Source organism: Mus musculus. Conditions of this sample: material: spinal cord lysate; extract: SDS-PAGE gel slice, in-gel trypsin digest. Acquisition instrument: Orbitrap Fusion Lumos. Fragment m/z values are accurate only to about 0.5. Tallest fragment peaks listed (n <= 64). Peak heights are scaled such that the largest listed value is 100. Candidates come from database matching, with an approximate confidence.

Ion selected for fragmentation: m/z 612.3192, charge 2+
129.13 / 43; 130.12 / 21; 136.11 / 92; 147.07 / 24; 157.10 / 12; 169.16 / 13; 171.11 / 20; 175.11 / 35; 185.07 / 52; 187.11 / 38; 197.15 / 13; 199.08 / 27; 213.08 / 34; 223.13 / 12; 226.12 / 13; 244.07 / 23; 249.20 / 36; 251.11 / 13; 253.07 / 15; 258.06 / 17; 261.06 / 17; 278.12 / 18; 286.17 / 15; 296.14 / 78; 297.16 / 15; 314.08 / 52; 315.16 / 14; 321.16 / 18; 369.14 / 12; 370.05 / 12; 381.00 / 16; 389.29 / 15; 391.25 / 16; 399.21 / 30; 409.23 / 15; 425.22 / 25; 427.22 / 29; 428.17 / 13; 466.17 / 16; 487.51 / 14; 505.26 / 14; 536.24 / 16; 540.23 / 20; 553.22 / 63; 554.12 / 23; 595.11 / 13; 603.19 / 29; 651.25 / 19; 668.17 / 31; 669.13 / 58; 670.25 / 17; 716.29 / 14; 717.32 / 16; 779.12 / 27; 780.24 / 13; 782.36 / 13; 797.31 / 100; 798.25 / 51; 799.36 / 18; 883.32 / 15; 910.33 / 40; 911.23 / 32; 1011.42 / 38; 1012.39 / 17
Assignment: ALLEELQLS[Phospho]K
Confidence: 0.99
Calculated mass: 1222.6210 Da
Order taken from the database: A1-L2, L3-E4, L6-L8
Annotation: 147.07 y1, 314.08 y2, 668.17 y5, 797.31 y6, 185.07 b2, 910.33 b8, 129.13 y1-H2O, 409.23 b4-H2O, 157.10 a2, 399.21 a4 or y6++, 427.22 b4 or y3, 651.25 y5-NH3 or b6-H2O, 603.19 prec-H2O++, 798.25 y6 M+1